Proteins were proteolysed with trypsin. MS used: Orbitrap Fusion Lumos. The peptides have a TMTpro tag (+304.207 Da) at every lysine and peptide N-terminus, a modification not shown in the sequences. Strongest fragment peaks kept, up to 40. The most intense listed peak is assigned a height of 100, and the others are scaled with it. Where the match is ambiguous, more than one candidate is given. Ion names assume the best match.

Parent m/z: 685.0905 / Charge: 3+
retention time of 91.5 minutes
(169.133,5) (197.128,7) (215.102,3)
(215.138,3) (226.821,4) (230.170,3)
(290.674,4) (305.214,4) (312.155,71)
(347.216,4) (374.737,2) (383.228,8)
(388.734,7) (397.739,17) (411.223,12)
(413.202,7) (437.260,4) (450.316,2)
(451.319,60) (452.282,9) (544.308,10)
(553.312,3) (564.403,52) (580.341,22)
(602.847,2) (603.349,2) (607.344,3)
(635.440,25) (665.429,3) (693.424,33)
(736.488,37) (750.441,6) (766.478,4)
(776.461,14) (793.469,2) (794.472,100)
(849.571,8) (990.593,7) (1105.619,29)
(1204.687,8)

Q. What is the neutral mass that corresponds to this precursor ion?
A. 2052.250 Da [(m/z − 1.00728) × 3].

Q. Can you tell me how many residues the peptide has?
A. 13 amino acid residues.

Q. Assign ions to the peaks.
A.
794.47 b4
312.16 internal PVD
451.32 y1
564.40 y2
736.49 y4
693.42 b3
1105.62 b7
635.44 y3
580.34 b2
776.46 b4-H2O
411.22 internal PVDV
452.28 b1
1204.69 b8
849.57 y5
413.20 internal TPVD
197.13 internal PV
990.59 b6
169.13 internal PV-CO
766.48 a4
305.21 intact tag
665.43 a3
215.10 internal VD
215.14 internal LT

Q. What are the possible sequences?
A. {"FQLTPVDVITAIK": "99%"}